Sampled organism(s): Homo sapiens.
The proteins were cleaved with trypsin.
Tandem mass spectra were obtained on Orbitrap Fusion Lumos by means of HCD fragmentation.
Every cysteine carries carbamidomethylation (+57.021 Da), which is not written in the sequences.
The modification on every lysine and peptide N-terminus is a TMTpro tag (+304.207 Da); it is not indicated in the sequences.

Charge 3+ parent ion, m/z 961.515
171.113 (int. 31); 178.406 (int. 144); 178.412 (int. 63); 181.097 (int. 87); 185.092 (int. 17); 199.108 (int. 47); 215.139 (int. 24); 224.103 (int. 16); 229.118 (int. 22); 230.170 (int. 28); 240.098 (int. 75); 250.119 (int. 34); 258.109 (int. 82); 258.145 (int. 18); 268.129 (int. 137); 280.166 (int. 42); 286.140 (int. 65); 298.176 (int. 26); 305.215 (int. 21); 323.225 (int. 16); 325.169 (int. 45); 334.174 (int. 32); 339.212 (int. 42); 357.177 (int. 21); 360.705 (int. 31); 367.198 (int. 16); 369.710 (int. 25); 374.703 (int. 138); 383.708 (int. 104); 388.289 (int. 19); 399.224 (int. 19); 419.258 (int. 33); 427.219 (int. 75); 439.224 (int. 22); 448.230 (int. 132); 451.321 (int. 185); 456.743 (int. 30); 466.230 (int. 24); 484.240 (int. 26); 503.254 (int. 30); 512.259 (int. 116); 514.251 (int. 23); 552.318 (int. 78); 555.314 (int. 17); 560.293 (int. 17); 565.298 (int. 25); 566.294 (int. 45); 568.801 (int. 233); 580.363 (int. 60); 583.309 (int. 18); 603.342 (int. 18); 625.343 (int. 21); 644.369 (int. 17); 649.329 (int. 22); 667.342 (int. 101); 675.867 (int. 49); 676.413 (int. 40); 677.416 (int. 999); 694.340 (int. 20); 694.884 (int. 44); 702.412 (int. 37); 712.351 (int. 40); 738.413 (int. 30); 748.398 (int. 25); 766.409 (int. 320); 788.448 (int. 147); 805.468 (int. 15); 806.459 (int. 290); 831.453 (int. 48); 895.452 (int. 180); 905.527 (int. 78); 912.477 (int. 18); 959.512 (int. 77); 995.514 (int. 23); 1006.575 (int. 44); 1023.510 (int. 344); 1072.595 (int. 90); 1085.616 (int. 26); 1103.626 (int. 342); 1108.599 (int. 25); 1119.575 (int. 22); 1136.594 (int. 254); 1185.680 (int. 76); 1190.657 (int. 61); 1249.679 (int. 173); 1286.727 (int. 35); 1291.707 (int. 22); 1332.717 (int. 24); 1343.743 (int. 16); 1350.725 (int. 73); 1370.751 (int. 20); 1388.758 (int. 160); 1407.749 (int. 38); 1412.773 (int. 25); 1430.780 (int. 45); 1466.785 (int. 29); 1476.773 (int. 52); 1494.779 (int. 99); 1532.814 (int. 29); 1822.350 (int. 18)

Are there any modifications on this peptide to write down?
Yes. The peptide carries the following: oxidation on M2.

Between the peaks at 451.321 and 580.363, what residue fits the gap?
Spacing 129.042 -> glutamate (E), residue mass 129.043.

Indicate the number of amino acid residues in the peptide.
21 amino acid residues.

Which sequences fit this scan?
NM[+15.9949]TVEQLLTGSPTSPTVEPEK
Confidence in the match: 0.99

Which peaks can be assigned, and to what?
171.113 (int. PT-CO) | 181.097 (int. PT-H2O) | 185.092 (int. SP) | 199.108 (int. PT) | 215.139 (int. LT) | 229.118 (int. VE) | 240.098 (int. EQ-H2O) | 258.109 (int. EQ) | 268.129 (int. SPT-H2O) | 280.166 (int. PTV-H2O) | 286.140 (int. SPT) | 298.176 (int. PTV) | 305.215 (whole tag) | 339.212 (y3++) | 357.177 (int. VEQ) | 419.258 (b1) | 427.219 (int. PTVE) | 451.321 (y1) | 484.240 (int. PTSPT) | 552.318 (y7++) | 566.294 (b2) | 580.363 (y2) | 583.309 (int. PTSPTV) | 603.342 (b3-CH4SO) | 649.329 (b3-H2O) | 667.342 (b3) | 677.416 (y3) | 694.884 (y10++) | 702.412 (b4-CH4SO) | 738.413 (a4) | 748.398 (b4-H2O) | 766.409 (b4) | 788.448 (y4-H2O) | 806.459 (y4) | 831.453 (b5-CH4SO) | 895.452 (b5) | 905.527 (y5) | 959.512 (b6-CH4SO) | 995.514 (a6) | 1006.575 (y6) | 1023.510 (b6) | 1072.595 (b7-CH4SO) | 1085.616 (y7-H2O) | 1103.626 (y7) | 1108.599 (y18++) | 1119.575 (b7-NH3) | 1136.594 (b7) | 1185.680 (b8-CH4SO) | 1190.657 (y8) | 1249.679 (b8) | 1286.727 (b9-CH4SO) | 1291.707 (y9) | 1332.717 (b9-H2O) | 1343.743 (b10-CH4SO) | 1350.725 (b9) | 1370.751 (y10-H2O) | 1388.758 (y10) | 1407.749 (b10) | 1430.780 (b11-CH4SO) | 1466.785 (a11) | 1476.773 (b11-H2O) | 1494.779 (b11) | 1532.814 (y12)

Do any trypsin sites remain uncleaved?
Missed cleavages: none.

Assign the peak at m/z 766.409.
The peak at m/z 766.409 is b4: the first 4 residues (NMTV), charge 1+.

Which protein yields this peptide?
(E3-independent) E2 ubiquitin-conjugating enzyme (UBE2O, Q9C0C9), residues 826 to 846.

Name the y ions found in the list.
y1, y2, y3, y4, y5, y6, y7, y8, y9, y10, y12 and y18.